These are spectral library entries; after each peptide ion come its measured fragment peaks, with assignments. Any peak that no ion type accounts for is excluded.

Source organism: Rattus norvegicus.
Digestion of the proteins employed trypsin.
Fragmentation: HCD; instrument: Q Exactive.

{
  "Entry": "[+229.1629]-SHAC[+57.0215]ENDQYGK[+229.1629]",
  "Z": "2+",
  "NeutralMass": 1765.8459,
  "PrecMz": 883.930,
  "peak_list": {"230.170": [100.0, "tag ion"], "317.202": [23.2, "b(1)"], "376.275": [23.9, "y(1)"], "426.266": [22.7, "a(2)"], "433.297": [56.0, "y(2)"], "454.260": [63.6, "b(2)"], "596.355": [16.7, "y(3)"], "724.417": [50.3, "y(4)"], "874.918": [21.9, "precursor-H2O++"], "953.478": [19.5, "y(6)"], "1043.435": [26.1, "b(7)"]}
}
Certainty: 99%

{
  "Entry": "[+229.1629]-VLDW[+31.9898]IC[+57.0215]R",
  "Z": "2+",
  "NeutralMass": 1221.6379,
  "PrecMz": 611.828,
  "peak_list": {"112.087": [9.0, "R-NH3 immonium"], "133.043": [12.1, "C(cam) immonium"], "158.092": [14.4, "y(1)-NH3"], "175.119": [43.2, "y(1)"], "230.170": [100.0, "tag ion"], "301.244": [28.9, "a(1)"], "318.123": [19.3, "y(2)-NH3"], "329.239": [32.8, "b(1)"], "442.322": [12.8, "b(2)"], "447.187": [13.9, "int(LDW[+31.9898])"], "448.235": [4.0, "y(3)"], "539.338": [3.0, "b(3)-H2O"], "557.349": [26.8, "b(3)"], "560.275": [2.5, "int(LDW[+31.9898]I)"], "649.274": [42.1, "y(4)-NH3"], "666.302": [30.0, "y(4)"], "747.421": [13.4, "a(4)"], "775.418": [48.2, "b(4)"], "781.328": [5.0, "y(5)"], "860.505": [5.0, "a(5)"], "888.501": [4.6, "b(5)"], "894.413": [13.7, "y(6)"]}
}
Certainty: 90%

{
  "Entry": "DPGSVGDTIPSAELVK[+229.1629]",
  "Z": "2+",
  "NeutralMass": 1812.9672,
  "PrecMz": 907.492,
  "peak_list": {"155.081": [8.5, "int(PG)"], "185.092": [20.3, "a(2)"], "213.087": [22.9, "b(2)"], "230.170": [76.8, "tag ion"], "242.113": [16.3, "a(3)"], "243.134": [4.6, "int(EL)"], "252.097": [5.1, "b(3)-H2O"], "256.093": [3.6, "int(GDT-H2O)"], "270.108": [25.1, "b(3)"], "274.102": [5.9, "int(GDT)"], "339.129": [53.6, "b(4)-H2O"], "341.182": [17.7, "int(PGSV)"], "357.140": [30.2, "b(4)"], "359.155": [3.7, "int(SVGD)"], "376.275": [73.2, "y(1)"], "385.172": [12.5, "int(PSAE)"], "428.213": [3.8, "a(5)"], "438.197": [24.3, "b(5)-H2O"], "456.208": [5.9, "b(5)"], "475.344": [25.7, "y(2)"], "498.256": [6.4, "int(PSAEL)"], "513.230": [8.3, "b(6)"], "588.425": [17.4, "y(3)"], "711.295": [10.7, "b(8)-H2O"], "717.470": [5.5, "y(4)"], "729.306": [12.3, "b(8)"], "875.533": [4.9, "y(6)"], "972.590": [100.0, "y(7)"]}
}
Certainty: 99%